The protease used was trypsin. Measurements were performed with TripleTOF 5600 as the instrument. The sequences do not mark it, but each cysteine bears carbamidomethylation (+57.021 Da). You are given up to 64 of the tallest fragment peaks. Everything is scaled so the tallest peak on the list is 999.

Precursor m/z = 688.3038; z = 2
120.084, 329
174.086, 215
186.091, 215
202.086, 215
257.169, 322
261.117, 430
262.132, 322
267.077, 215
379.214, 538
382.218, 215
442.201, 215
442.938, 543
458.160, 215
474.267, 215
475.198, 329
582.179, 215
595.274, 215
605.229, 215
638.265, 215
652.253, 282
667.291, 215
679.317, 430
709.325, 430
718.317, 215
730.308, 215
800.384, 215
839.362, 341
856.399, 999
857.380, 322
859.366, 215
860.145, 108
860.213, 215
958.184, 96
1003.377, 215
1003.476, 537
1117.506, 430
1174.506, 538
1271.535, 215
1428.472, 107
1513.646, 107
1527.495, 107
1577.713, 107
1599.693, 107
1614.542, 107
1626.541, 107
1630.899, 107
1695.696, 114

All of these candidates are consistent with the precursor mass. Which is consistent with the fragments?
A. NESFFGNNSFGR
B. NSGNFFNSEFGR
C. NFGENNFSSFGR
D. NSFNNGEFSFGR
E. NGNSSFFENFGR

B; NSGNFFNSEFGR. b and y ions matched to peaks: 1 for A, 9 for B, 1 for C, 3 for D and 2 for E.

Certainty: confident
Peak assignments:
379.21: y3 +FGR
595.27: y5 +SE
709.33: y6 +N
856.40: y7 +F
1003.48: y8 +F
1117.51: y9 +N
1174.51: y10 +G
202.09: b2 +NS
667.29: b6
839.36: y7-NH3
174.09: a2